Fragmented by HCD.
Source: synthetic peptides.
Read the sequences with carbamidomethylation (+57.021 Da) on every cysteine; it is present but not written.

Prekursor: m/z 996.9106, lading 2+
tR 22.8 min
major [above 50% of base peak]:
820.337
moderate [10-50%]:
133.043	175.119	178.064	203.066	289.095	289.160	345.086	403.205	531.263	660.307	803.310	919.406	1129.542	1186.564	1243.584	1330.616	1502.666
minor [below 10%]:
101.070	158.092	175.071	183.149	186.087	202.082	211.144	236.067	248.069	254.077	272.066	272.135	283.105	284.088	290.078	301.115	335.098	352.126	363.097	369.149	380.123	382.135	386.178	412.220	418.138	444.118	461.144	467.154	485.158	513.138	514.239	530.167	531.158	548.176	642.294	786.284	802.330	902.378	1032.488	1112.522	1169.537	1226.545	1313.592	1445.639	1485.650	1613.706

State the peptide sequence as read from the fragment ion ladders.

The precursor m/z of 996.9106 at charge 2+ translates to a neutral mass of 1991.807 Da.

y ladder (C-terminus first), start = water + proton (19.018):
y1 175.119: +156.101 = R
y2 289.160: +114.041 = N
y3 403.205: +114.045 = N
y4 531.263: +128.058 = Q
y5 660.307: +129.044 = E
y6 820.337: +160.030 = C(+57.02)
y7 919.406: +99.069 = V
y8 1032.488: +113.082 = L/I
y9 1129.542: +97.054 = P
y10 1186.564: +57.022 = G
y11 1243.584: +57.020 = G
y12 1330.616: +87.032 = S
y13 1445.639: +115.023 = D
y14 1502.666: +57.027 = G
Interval from the last y ion to the full peptide (MH+): 490.15 = a gap of unknown composition

Here is the b series, read from the N-terminus and starting from a proton (1.007):
b2 203.066: +202.059 = tentatively A + M, or D + S, order unknown
b3 363.097: +160.031 = C(+57.02)
b5 548.176: +185.079 = tentatively A + N, or G + Q, order unknown

Joining the ladders at b 363.097 and y 1502.666: 128.06 = Q

What the steps support is (202.059 Da)CQGDSGGPLVCEQNNR; they leave the rest open. L = Leu or Ile.

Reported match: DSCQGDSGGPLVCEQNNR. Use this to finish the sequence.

202.059: DS, 202.059 by calculation
Peptide mass: 1991.806 Da (calculated).

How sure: 99%
Labelled peaks: 820.337 y6, 1129.542 y9, 919.406 y7, 1330.616 y12, 1243.584 y11, 133.043 imm(C(cam)), 531.263 y4, 345.086 b3-H2O, 1186.564 y10, 660.307 y5, 1502.666 y14, 289.095 internal CQ, 403.205 y3, 175.119 y1, 203.066 b2, 803.310 y6-NH3, 289.160 y2, 363.097 b3, 202.082 internal SGG, 514.239 y4-NH3, 1445.639 y13, 386.178 y3-NH3, 461.144 internal CQGD, 548.176 b5, 1112.522 y9-NH3, 175.071 a2, 272.135 y2-NH3, 248.069 internal SC, 183.149 internal PL-CO, 301.115 internal QGD, 1032.488 y8, 290.078 internal CE, 418.138 internal CEQ, 211.144 internal PL, 1313.592 y12-NH3, 1169.537 y10-NH3, 335.098 a3, 902.378 y7-NH3, 802.330 y6-H2O, 186.087 internal QG, 1613.706 y15-NH3, 1485.650 y14-NH3, 101.070 imm(Q), 642.294 y5-H2O, 530.167 b5-H2O, 158.092 y1-NH3